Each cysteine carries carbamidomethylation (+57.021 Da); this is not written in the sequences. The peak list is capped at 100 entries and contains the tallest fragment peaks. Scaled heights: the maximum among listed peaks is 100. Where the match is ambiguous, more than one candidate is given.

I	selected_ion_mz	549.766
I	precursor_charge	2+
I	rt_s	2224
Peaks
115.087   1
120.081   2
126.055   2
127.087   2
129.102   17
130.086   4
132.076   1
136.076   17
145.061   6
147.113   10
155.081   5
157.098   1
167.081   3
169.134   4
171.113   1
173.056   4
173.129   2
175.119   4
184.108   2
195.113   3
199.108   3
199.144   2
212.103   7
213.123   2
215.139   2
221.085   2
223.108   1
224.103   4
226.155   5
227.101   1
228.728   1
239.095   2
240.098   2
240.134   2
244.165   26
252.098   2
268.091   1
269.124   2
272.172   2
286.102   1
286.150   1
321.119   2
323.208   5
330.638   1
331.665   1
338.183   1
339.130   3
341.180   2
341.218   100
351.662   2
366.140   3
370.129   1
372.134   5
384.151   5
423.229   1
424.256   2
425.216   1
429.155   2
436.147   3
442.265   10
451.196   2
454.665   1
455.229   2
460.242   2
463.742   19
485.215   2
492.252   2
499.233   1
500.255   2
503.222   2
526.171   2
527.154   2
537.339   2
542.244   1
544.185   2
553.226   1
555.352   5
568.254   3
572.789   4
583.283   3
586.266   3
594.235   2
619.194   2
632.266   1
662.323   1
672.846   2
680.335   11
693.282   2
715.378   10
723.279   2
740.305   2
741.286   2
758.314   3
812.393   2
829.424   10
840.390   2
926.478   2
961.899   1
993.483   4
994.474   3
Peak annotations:
147.113 → y1+
244.165 → y2+
341.218 → y3+
442.265 → y4+
555.352 → y5+
715.378 → y6+
829.424 → y7+
926.478 → y8+
463.742 → y8++
492.252 → y9++
173.056 → b2+
384.151 → b4+
544.185 → b5+
758.314 → b7+
129.102 → y1-H2O+
130.086 → y1-NH3+
226.155 → y2-H2O+
323.208 → y3-H2O+
424.256 → y4-H2O+
537.339 → y5-H2O+
812.393 → y7-NH3+
455.229 → y8-NH3++
252.098 → b3-H2O+
366.140 → b4-H2O+
526.171 → b5-H2O+
527.154 → b5-NH3+
740.305 → b7-H2O+
741.286 → b7-NH3+
145.061 → a2+
127.087 → int(GP-CO)
155.081 → int(GP)
171.113 → int(TP-CO)
184.108 → int(PN-CO)
195.113 → int(PP)
199.108 → int(TP)
212.103 → int(PN)
215.139 → int(LT)
269.124 → int(GPN)
372.134 → int(PNC)
429.155 → int(GPNC)
485.215 → int(PNCL)
586.266 → int(PNCLT)
Possible identities:
* DGPNCLTPPK 99%
Modifications: only the fixed ones
Elemental formula: C46H75N13O16S
Theoretical neutral mass: 1097.5175 Da
Explained intensity: 69%
Bonds covered: 9 of 9
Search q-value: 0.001
Observed mass: 1097.517 Da
Order not fixed by the main ion series: none

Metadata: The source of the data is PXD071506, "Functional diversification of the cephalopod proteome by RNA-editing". The study's record names Homo sapiens and Doryteuthis pealeii. Protease used: trypsin. Mass spectrometer: Orbitrap Exploris 480. Fragmentation method: HCD.